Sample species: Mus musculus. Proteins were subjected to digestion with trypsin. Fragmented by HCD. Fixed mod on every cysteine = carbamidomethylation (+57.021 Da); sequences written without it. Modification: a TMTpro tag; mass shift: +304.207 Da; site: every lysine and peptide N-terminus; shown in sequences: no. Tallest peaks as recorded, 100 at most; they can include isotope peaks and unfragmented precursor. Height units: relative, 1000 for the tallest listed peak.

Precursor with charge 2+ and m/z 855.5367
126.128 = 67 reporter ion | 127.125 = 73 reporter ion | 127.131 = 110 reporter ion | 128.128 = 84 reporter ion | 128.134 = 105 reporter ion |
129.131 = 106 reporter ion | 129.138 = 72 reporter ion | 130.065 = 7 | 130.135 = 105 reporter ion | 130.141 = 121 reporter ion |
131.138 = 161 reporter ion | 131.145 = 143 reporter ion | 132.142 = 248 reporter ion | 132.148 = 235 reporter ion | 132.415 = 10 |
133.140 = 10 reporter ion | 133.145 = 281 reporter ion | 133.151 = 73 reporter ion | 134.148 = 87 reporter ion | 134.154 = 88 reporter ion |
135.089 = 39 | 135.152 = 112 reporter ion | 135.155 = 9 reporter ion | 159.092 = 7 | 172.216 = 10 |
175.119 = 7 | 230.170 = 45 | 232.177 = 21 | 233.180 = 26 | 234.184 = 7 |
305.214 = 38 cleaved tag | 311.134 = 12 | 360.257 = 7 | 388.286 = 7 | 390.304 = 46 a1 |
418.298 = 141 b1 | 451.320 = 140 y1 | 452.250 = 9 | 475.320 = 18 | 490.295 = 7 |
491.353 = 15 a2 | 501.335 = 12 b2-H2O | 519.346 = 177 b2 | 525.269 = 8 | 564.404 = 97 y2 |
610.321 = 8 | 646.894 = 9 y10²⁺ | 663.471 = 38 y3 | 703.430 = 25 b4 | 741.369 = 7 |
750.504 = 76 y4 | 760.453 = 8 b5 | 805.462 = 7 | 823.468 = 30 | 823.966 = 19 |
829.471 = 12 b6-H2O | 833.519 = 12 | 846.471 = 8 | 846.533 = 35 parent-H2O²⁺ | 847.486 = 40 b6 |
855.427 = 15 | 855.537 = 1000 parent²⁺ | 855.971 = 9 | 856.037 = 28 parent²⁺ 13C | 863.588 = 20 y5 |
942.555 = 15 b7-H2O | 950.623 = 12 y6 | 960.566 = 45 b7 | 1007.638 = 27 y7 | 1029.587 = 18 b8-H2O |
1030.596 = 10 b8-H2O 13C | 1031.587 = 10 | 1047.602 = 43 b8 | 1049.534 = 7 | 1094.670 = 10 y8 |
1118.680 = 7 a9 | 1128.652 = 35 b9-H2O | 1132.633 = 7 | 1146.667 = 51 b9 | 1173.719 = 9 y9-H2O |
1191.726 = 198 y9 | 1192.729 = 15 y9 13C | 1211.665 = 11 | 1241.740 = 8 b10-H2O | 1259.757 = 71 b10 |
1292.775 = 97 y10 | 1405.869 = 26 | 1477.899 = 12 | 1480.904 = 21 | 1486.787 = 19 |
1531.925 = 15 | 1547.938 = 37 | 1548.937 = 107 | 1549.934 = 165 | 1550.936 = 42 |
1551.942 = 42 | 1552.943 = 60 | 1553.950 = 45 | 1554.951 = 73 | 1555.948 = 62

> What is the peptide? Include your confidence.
{"LTPSGSISVIK": "99%"}

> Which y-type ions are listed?
y1, y2, y3, y4, y5, y6, y7, y8, y9 and y10.

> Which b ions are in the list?
b1, b2, b4, b5, b6, b7, b8, b9 and b10.

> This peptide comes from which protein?
Inositol hexakisphosphate and diphosphoinositol-pentakisphosphate kinase 2 (Ppip5k2, Q6ZQB6), residues 647 to 657.